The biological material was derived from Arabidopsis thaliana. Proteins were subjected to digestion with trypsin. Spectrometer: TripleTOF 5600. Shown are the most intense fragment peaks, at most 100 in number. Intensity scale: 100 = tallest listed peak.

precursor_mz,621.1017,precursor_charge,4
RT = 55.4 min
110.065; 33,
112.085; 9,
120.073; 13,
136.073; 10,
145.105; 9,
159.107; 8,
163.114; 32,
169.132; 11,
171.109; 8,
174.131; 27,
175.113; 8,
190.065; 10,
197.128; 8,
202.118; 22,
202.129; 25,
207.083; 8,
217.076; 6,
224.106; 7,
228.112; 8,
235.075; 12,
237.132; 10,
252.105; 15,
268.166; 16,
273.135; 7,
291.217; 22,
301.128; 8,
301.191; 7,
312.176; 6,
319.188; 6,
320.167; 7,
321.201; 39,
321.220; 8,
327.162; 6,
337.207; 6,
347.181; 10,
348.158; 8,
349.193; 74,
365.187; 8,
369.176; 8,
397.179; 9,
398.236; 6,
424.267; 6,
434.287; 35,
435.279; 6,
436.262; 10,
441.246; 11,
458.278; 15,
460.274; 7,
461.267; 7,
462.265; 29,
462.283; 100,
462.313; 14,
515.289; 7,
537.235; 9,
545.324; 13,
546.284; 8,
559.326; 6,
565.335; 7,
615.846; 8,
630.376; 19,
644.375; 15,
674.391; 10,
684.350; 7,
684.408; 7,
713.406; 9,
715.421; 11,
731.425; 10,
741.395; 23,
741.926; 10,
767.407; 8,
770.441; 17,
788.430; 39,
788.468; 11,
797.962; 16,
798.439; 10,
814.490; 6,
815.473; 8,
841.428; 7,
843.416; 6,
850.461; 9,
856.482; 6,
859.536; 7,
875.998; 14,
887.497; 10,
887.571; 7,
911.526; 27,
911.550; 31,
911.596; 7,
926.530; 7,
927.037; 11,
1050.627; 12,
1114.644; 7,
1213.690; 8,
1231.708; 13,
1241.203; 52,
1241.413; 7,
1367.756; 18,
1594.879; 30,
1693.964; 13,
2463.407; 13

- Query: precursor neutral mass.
  Mass (neutral) 2480.378 Da, computed as (m/z − 1.00728) × 4.

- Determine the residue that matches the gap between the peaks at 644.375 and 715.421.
  Gap: 71.046 | Match: alanine (A) | Residue mass: 71.037

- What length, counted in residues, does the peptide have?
  22 residues long.

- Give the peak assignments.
  458.28 = y4, 644.38 = y6 +VS, 715.42 = y7 +A, 814.49 = y8 +V, 911.53 = y9 +P, 615.85 = y11^2 +YR, 1367.76 = y12 +H, 741.40 = y13^2 +N, 1594.88 = y14 +L, 1693.96 = y15 +V, 876.00 = y16^2 +G, 926.53 = y17^2 +T, 202.13 = b1 +(+144.10)-G, 349.19 = b2 +F, 462.28 = b3 +L, 559.33 = b4 +P, 630.38 = b5 +A, 731.43 = b6 +T, 788.43 = b7 +G, 887.50 = b8 +V, 1114.64 = b10 +LN, 441.25 = y4-NH3, 1213.69 = y11-NH3, 713.41 = b6-H2O, 770.44 = b7-H2O, 321.20 = a2, 434.29 = a3, 1241.20 = parent^2, 197.13 = internal-PV, 268.17 = internal-PVA, 273.14 = internal-HY-CO, 301.13 = internal-HY, 424.27 = internal-RPVA, 927.04 = y17^2 13C

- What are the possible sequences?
  - (+144.10)-GFLPATGVLNHYRPVAVSPSVR - 0.99

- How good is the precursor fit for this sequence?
  Taking 621.1016 as the calculated m/z, the error equals +0.1 ppm.

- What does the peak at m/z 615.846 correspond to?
  For m/z 615.846, the assignment is y11^2: the last 11 residues (YRPVAVSPSVR), charge 2+.

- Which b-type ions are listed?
  b1, b2, b3, b4, b5, b6, b7, b8 and b10.

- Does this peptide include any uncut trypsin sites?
  Missed cleavages: none.